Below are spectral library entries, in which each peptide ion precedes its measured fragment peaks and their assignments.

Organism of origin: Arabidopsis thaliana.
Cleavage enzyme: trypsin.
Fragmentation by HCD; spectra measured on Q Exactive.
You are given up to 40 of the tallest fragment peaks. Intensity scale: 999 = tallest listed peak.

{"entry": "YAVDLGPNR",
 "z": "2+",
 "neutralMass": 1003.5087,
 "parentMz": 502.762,
 "mz": [70.066, 72.082, 84.045, 84.081, 86.097, 87.056, 91.058, 101.071, 102.055, 120.081, 129.102, 136.076, 147.113, 149.045, 157.134, 167.055, 175.120, 185.165, 207.113, 213.160, 221.103, 233.131, 235.108, 239.094, 249.098, 261.126, 281.051, 299.062, 344.976, 359.028, 374.211, 415.037, 443.236, 447.347, 556.320, 559.345, 564.203, 671.347, 770.414, 841.451],
 "intensity": [141, 260, 107, 164, 599, 59, 110, 83, 55, 95, 153, 323, 74, 161, 53, 417, 74, 165, 253, 60, 57, 137, 275, 149, 58, 90, 117, 999, 202, 194, 95, 409, 190, 63, 198, 147, 65, 220, 215, 78],
 "label": ["imm. P", "imm. V", "", "", "imm. L/I", "imm. N", "", "", "", "", "", "imm. Y", "", "", "", "", "y1", "", "a2", "", "", "", "b2", "", "", "", "", "", "", "", "", "", "y4", "", "y5", "", "", "y6", "y7", "y8"]}
Confidence: 99%

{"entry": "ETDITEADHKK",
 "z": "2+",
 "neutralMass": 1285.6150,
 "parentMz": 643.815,
 "mz": [110.071, 129.102, 130.086, 140.070, 147.113, 158.964, 185.092, 195.076, 201.123, 203.102, 213.087, 231.097, 266.161, 275.207, 310.103, 328.113, 346.124, 412.266, 413.202, 414.844, 431.214, 441.198, 492.816, 510.828, 524.234, 527.292, 528.767, 542.244, 579.293, 580.317, 598.330, 625.804, 634.809, 682.312, 709.359, 727.371, 810.406, 828.419, 941.504, 1056.532],
 "intensity": [93, 220, 139, 158, 218, 342, 217, 370, 242, 188, 234, 190, 169, 130, 185, 359, 360, 375, 296, 79, 100, 89, 238, 331, 107, 98, 83, 128, 80, 108, 247, 268, 401, 145, 116, 295, 180, 999, 110, 205],
 "label": ["imm. H", "y1-H2O", "y1-NH3", "", "y1", "", "", "", "", "a2", "b2-H2O", "b2", "int(HK)", "y2", "", "b3-H2O", "b3", "y3", "", "", "int(TDIT)", "b4-H2O", "", "", "", "y4", "y9++", "b5-H2O", "y10++", "y5-H2O", "y5", "", "parent-H2O++", "", "y6-H2O", "y6", "y7-H2O", "y7", "y8", "y9"]}
Confidence: 99%

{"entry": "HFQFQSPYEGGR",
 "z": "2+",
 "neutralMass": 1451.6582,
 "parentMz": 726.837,
 "mz": [110.071, 120.081, 129.102, 157.133, 158.964, 167.055, 185.128, 239.093, 257.139, 276.132, 285.134, 289.161, 299.061, 355.068, 359.029, 360.026, 395.182, 396.180, 413.191, 451.156, 678.319, 683.777, 688.318, 704.260, 704.766, 707.385, 709.314, 717.826, 718.318, 765.348, 893.405, 894.441, 939.355, 980.506, 981.510, 1040.477, 1151.510, 1168.537, 1266.654, 1315.602],
 "intensity": [931, 163, 117, 262, 413, 102, 76, 103, 585, 130, 999, 201, 297, 106, 212, 95, 417, 82, 83, 259, 257, 96, 106, 89, 92, 137, 76, 87, 86, 229, 175, 105, 89, 105, 171, 399, 172, 472, 105, 256],
 "label": ["imm. H", "imm. F", "", "", "", "", "", "", "a2", "int(FQ)", "b2", "y3", "", "", "", "", "b3-H2O", "", "b3", "", "y6", "", "b5", "", "", "", "", "parent-H2O++", "parent-NH3++", "y7", "y8", "", "", "", "", "y9", "y10-NH3", "y10", "", "y11"]}
Confidence: 99%

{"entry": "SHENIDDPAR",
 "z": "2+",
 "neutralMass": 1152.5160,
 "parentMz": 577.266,
 "mz": [84.081, 91.058, 110.071, 129.102, 130.086, 147.113, 149.045, 158.964, 167.055, 175.119, 197.102, 208.071, 221.084, 225.042, 225.098, 239.094, 244.165, 268.978, 281.050, 285.009, 299.061, 303.019, 343.208, 344.976, 346.177, 354.140, 355.069, 373.080, 415.035, 418.994, 447.345, 458.234, 468.183, 533.747, 567.256, 573.262, 800.390, 801.406, 811.318, 929.429],
 "intensity": [50, 195, 58, 53, 24, 31, 49, 810, 162, 69, 40, 55, 143, 30, 301, 483, 49, 36, 36, 192, 372, 114, 357, 57, 34, 87, 999, 177, 100, 157, 66, 41, 27, 37, 55, 30, 52, 41, 30, 106],
 "label": ["", "", "imm. H", "", "", "", "", "", "", "y1", "a2", "", "", "", "b2", "", "", "", "", "", "", "", "y3", "", "", "b3", "", "", "", "", "", "y4", "b4", "y9++", "", "y5", "y7", "", "b7", "y8"]}
Confidence: 99%